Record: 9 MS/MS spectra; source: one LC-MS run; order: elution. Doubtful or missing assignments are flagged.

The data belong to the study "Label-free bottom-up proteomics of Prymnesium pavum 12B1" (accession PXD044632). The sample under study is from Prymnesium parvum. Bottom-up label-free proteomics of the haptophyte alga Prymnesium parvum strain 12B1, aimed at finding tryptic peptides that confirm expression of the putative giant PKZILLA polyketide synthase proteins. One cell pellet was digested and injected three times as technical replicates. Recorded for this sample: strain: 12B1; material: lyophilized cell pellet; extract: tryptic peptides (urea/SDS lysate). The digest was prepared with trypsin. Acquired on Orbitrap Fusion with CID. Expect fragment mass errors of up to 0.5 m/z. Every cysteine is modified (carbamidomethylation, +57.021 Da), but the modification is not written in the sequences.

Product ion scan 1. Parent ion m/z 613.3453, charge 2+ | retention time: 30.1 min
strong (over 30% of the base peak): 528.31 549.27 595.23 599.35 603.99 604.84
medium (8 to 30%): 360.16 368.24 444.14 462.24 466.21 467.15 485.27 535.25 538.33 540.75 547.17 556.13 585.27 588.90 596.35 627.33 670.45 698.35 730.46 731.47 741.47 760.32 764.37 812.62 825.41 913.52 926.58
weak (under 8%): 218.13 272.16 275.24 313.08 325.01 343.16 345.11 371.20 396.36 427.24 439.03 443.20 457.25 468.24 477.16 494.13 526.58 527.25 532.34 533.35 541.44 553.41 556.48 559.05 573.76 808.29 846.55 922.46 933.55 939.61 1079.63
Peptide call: AVAATAAAAPAAAAK (99%)
Fragment assignments: 218.13: y2, 272.16: y3-NH3, 313.08: b4, 343.16: y4-NH3, 360.16: y4, 371.20: y9++, 396.36: b5-H2O, 485.27: b6, 528.31: y6, 538.33: b7-H2O, 599.35: y7, 603.99: parent-H2O++, 627.33: b8, 670.45: y8, 698.35: b9, 741.47: y9, 913.52: y11, 1079.63: b14

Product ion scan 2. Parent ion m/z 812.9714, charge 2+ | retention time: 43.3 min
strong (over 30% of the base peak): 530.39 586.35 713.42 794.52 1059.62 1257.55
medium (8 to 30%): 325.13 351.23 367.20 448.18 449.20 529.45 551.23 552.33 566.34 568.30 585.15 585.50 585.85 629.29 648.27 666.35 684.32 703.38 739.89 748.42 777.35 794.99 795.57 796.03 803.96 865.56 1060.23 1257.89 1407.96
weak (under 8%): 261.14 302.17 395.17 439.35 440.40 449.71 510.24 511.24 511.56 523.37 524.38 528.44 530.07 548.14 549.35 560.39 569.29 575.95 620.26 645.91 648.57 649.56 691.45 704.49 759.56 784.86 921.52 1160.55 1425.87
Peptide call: AKPAPTPPPPPVSAVAK (99%)
Fragment assignments: 351.23: b4-NH3, 448.18: b5-NH3, 530.39: y11++, 566.34: b6, 575.95: b12++, 629.29: y13++, 713.42: y15++, 739.89: b16++, 777.35: y16++, 803.96: parent-H2O++, 865.56: y9, 1059.62: y11, 1160.55: y12, 1257.55: y13, 1407.96: b15, 1425.87: y15

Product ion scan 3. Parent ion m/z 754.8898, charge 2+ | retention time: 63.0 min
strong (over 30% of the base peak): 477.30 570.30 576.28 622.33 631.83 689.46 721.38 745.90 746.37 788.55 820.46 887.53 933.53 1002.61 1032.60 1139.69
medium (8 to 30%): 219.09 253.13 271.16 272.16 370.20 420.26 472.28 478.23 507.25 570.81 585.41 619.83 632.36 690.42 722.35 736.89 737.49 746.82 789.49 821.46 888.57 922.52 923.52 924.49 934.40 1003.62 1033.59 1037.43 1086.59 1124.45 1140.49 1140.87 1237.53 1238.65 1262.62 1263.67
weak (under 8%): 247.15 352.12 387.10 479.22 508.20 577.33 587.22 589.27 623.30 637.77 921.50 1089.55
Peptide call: [Formyl]-NQVHDVVLVGGSTR (80%)
Fragment assignments: 253.13: b2-H2O, 271.16: b2, 352.12: b3-H2O, 370.20: b3, 420.26: y4, 477.30: y5, 478.23: y5 M+1, 507.25: b4, 508.20: b4 M+1, 570.30: y11++, 576.28: y6, 577.33: y6 M+1, 619.83: y12++, 622.33: b5, 623.30: b5 M+1, 689.46: y7, 690.42: y7 M+1, 721.38: b6, 722.35: b6 M+1, 745.90: parent-H2O++, 788.55: y8, 789.49: y8 M+1, 820.46: b7, 821.46: b7 M+1, 887.53: y9, 888.57: y9 M+1, 933.53: b8, 934.40: b8 M+1, 1002.61: y10, 1003.62: y10 M+1, 1032.60: b9, 1033.59: b9 M+1, 1089.55: b10, 1139.69: y11, 1238.65: y12

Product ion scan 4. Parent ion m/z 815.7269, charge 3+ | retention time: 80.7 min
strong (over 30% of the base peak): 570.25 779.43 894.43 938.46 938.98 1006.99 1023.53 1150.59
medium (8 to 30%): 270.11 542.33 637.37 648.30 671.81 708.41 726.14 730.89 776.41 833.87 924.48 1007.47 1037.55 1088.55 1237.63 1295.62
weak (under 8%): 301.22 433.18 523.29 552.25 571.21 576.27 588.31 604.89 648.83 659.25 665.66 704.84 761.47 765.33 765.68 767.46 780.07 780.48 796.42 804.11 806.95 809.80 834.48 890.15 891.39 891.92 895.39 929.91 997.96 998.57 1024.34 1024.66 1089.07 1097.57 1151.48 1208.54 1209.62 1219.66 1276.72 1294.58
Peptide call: [Formyl]-QLYHPEQLISGKEDAANNYAR (90%)
Fragment assignments: 270.11: b2, 433.18: b3, 523.29: y4, 542.33: a4, 552.25: b4-H2O, 570.25: b4, 571.21: b4 M+1, 576.27: y10++, 604.89: y11++, 637.37: y5, 648.30: y12++, 671.81: y18+++, 704.84: y13++, 708.41: y6, 726.14: y19+++, 767.46: b13-H2O++, 776.41: b13++, 779.43: y7, 796.42: b6, 833.87: b14++, 890.15: y16++, 894.43: y8, 895.39: y8 M+1, 924.48: b7, 938.46: y17++, 1006.99: y18++, 1023.53: y9, 1024.34: y9 M+1, 1037.55: b8, 1088.55: y19++, 1150.59: b9, 1208.54: y11, 1209.62: y11 M+1, 1219.66: b10-H2O, 1237.63: b10, 1276.72: b11-H2O, 1294.58: b11, 1295.62: y12

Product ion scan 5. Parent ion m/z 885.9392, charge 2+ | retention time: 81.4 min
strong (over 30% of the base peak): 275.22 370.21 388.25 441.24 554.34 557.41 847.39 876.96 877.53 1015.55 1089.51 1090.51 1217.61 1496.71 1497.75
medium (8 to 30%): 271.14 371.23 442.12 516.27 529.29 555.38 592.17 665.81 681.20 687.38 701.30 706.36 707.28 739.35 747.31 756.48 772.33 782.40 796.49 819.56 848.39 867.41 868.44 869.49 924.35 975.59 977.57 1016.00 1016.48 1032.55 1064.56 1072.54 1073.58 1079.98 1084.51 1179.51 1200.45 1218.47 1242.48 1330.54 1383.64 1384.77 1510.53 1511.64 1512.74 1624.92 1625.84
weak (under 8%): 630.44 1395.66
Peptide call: [Formyl]-EIVAIQGGQCGNQIGAK (90%)
Fragment assignments: 271.14: b2, 275.22: y3, 370.21: b3, 388.25: y4, 441.24: b4, 442.12: b4 M+1, 516.27: y5, 554.34: b5, 555.38: b5 M+1, 630.44: y6, 665.81: y13++, 687.38: y7, 701.30: y14++, 739.35: b7, 796.49: b8, 847.39: y8, 848.39: y8 M+1, 876.96: parent-H2O++, 924.35: b9, 975.59: y9, 1032.55: y10, 1072.54: y11-NH3, 1084.51: b10, 1089.51: y11, 1090.51: y11 M+1, 1217.61: y12, 1218.47: y12 M+1, 1330.54: y13, 1383.64: b13, 1384.77: b13 M+1, 1496.71: b14, 1497.75: b14 M+1, 1624.92: b16, 1625.84: b16 M+1

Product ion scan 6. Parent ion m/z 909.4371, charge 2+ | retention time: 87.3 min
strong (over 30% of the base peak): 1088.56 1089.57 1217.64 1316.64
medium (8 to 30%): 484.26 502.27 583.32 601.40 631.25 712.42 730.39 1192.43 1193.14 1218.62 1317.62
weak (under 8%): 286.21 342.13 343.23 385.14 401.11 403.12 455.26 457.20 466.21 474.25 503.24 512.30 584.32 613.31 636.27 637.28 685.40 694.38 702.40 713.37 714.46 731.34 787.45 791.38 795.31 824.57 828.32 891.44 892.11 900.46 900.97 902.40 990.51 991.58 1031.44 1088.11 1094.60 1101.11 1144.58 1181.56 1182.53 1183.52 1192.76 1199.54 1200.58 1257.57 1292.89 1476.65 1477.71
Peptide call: VSDTVVEPYNCVLSVH (99%)
Fragment assignments: 342.13: y3, 385.14: b4-H2O, 403.12: b4, 455.26: y4, 474.25: a5, 484.26: b5-H2O, 502.27: b5, 503.24: b5 M+1, 583.32: b6-H2O, 601.40: b6, 702.40: a7, 712.42: b7-H2O, 730.39: b7, 731.34: b7 M+1, 828.32: y7, 900.46: parent-H2O++, 990.51: b9, 991.58: y8, 1088.56: y9, 1089.57: y9 M+1, 1199.54: y10-H2O, 1217.64: y10, 1218.62: y10 M+1, 1316.64: y11, 1317.62: y11 M+1, 1476.65: b13, 1477.71: b13 M+1

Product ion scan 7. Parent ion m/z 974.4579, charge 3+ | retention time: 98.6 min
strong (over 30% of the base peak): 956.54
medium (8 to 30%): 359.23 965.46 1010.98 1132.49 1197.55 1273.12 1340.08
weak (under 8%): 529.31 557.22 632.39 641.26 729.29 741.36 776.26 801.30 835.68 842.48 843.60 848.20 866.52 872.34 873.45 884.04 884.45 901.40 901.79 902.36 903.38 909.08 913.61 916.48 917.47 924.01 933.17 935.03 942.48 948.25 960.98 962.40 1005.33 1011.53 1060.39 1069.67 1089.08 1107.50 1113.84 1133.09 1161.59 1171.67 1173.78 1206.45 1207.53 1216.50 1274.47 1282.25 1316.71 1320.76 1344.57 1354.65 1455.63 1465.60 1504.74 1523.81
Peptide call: ANNEASASGVPGNTSTAATEGVALAEGLDPK and a sodium ion in place of a proton (+21.982 Da), position not fixed by the fragments (40%)
Fragment assignments: 359.23: y3, 529.31: y5, 729.29: y7, 842.48: y8, 884.45: b10-NH3, 901.40: b10, 913.61: y9, 962.40: y20++, 1010.98: y21++, 1069.67: y11, 1089.08: y23++, 1132.49: y24++ or b25++, 1273.12: b28-H2O++, 1282.25: b28++, 1340.08: b29++

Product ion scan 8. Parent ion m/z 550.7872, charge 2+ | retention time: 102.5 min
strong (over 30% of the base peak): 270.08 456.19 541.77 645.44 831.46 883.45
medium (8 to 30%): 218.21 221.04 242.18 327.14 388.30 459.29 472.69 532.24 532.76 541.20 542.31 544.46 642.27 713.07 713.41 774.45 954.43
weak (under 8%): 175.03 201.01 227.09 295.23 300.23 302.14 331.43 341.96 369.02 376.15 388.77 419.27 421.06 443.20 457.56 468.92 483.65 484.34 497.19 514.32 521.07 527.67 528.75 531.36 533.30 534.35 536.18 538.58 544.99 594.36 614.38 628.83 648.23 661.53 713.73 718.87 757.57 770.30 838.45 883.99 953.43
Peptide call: [Formyl]-QLGEWAGLAK (90%)
Fragment assignments: 218.21: y2, 242.18: a2, 270.08: b2, 327.14: b3, 388.30: y4, 456.19: b4, 459.29: y5, 472.69: y9++, 541.77: parent-H2O++, 642.27: b5, 645.44: y6, 713.41: b6, 770.30: b7, 774.45: y7, 831.46: y8, 883.45: b8, 954.43: b9

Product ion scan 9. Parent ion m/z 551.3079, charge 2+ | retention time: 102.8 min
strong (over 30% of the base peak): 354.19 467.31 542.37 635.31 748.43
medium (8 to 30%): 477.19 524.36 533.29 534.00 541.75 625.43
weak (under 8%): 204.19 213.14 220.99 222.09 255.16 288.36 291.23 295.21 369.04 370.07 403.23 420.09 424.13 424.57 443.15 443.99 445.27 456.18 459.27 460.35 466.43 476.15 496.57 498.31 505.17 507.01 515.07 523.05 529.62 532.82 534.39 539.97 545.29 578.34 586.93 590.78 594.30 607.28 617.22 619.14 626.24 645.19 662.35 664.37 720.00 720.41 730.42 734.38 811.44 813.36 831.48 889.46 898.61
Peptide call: [Formyl]-LLVLGTGESGK (90%)
Fragment assignments: 204.19: y2, 255.16: b2, 291.23: y3, 354.19: b3, 403.23: y4-NH3, 459.27: y5-H2O, 467.31: b4, 477.19: y5, 524.36: b5, 542.37: parent-H2O++, 578.34: y6, 625.43: b6, 626.24: b6 M+1, 635.31: y7, 664.37: b7-H2O, 730.42: y8-H2O, 748.43: y8, 811.44: b8, 898.61: b9